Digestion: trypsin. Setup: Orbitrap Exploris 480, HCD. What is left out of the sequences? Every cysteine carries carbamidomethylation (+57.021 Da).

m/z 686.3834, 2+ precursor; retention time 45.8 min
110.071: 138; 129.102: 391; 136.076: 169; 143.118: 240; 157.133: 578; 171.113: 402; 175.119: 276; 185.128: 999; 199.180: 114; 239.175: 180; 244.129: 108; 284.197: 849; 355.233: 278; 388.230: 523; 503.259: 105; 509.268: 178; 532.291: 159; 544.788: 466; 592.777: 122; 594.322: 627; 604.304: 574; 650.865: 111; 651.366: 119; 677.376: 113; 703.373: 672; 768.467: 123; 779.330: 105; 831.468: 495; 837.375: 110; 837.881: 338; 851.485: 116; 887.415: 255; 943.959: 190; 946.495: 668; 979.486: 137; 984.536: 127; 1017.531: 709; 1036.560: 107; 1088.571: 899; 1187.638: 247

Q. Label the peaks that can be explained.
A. {"175.119": "y(1)", "388.230": "y(4)", "503.259": "y(5)", "604.304": "y(6)", "703.373": "y(7)", "831.468": "y(8)", "946.495": "y(9)", "1017.531": "y(10)", "509.268": "y(10)++", "1088.571": "y(11)", "544.788": "y(11)++", "1187.638": "y(12)", "594.322": "y(12)++", "650.865": "y(13)++", "185.128": "b(2)", "284.197": "b(3)", "355.233": "b(4)", "768.467": "b(8)", "984.536": "b(10)", "157.133": "a(2)", "677.376": "prec-H2O++", "143.118": "int VA-CO", "171.113": "int VA", "244.129": "int DK", "651.366": "y(13)++ iso1"}

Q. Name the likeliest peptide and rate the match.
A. ALVAADKVTDAAAR
Assignment confidence: 99%
Not ruled out: -

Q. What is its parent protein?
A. CAP-Gly protein (DWX27_03685, A0AAQ0RU75, Bacteroides intestinalis), residues 298 to 311; it is shared, with other genes numbering 2.

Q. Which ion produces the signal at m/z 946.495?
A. What appears at m/z 946.495 is y(9), namely the last 9 residues (DKVTDAAAR), charge 1+.